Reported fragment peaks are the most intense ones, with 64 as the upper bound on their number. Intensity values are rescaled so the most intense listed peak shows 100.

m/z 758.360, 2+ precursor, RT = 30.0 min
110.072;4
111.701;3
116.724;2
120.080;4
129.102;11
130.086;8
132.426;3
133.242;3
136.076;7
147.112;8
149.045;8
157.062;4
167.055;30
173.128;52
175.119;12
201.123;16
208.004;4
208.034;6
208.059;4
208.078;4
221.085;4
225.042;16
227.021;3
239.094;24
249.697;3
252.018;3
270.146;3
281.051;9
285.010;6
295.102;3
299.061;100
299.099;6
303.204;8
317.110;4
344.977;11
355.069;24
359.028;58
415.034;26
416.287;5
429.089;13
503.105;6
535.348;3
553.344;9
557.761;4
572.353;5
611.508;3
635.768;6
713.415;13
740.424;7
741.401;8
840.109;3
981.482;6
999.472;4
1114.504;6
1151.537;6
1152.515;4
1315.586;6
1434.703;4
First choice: SLSNDW[Oxidation]EDHLGVK (0.70); else anything else (0.30)
Precursor neutral mass: 1514.705 Da
Assignments: 110.072 [imm H], 129.102 [y1-H2O], 130.086 [y1-NH3], 147.112 [y1], 173.128 [a2], 201.123 [b2], 270.146 [b3-H2O], 299.099 [SND-H2O internal], 303.204 [y3], 317.110 [SND internal], 416.287 [y4], 553.344 [y5], 557.761 [y9 2+], 635.768 [b11 2+], 981.482 [y8-H2O], 1114.504 [y9], 1315.586 [y11]

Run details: The peptides result from digestion with trypsin. Fragmentation by HCD; spectra measured on Q Exactive.